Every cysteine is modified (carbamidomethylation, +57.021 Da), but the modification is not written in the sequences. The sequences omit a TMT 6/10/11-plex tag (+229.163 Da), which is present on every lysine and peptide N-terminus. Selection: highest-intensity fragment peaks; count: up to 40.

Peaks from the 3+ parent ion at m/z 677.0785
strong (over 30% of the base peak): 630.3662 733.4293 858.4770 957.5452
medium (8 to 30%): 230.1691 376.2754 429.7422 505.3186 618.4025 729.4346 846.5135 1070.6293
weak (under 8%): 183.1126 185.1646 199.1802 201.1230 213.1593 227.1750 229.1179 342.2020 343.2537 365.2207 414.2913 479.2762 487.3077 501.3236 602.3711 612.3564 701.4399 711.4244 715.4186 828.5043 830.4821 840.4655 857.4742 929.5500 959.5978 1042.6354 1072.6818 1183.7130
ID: LASEVEVLIIDLEK - near certain
Molecular formula: C87[13C]8H163N17[15N]2O28; Error: +0.6 ppm; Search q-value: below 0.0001; From protein: Paramyosin, long form (Prm, P35415); Location: 350-363; Organism: Drosophila melanogaster
Explained peaks:
int VL-CO	185.1646
int LI-CO	199.1802
int EV-CO	201.1230
int VL	213.1593
int LI	227.1750
int EV	229.1179
tag ion	230.1691
int EVL	342.2020
b1	343.2537
y1	376.2754
b2	414.2913
y2-H2O	487.3077
b3	501.3236
y2	505.3186
a4	602.3711
b4-H2O	612.3564
y3	618.4025
b4	630.3662
a5	701.4399
b5-H2O	711.4244
y4-H2O	715.4186
b5	729.4346
y4	733.4293
y5-H2O	828.5043
a6	830.4821
b6-H2O	840.4655
y5	846.5135
b6	858.4770
a7	929.5500
b7	957.5452
y6	959.5978
a8	1042.6354
b8	1070.6293
y7	1072.6818
b9	1183.7130

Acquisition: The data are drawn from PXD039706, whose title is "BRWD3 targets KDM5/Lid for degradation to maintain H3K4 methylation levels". Sample organism: Drosophila melanogaster. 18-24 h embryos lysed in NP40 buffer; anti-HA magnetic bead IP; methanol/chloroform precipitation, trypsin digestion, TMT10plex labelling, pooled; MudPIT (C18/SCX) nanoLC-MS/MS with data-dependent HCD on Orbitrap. Sample details: material: embryos; time: 18-24 h after egg laying; extract: anti-HA immunoprecipitation; mixed conditions: BRWD3-HA IP and Oregon-R control IP, 3 replicates each. Enzymatic digestion was performed using trypsin. Instrument = Orbitrap Fusion; fragmentation = HCD.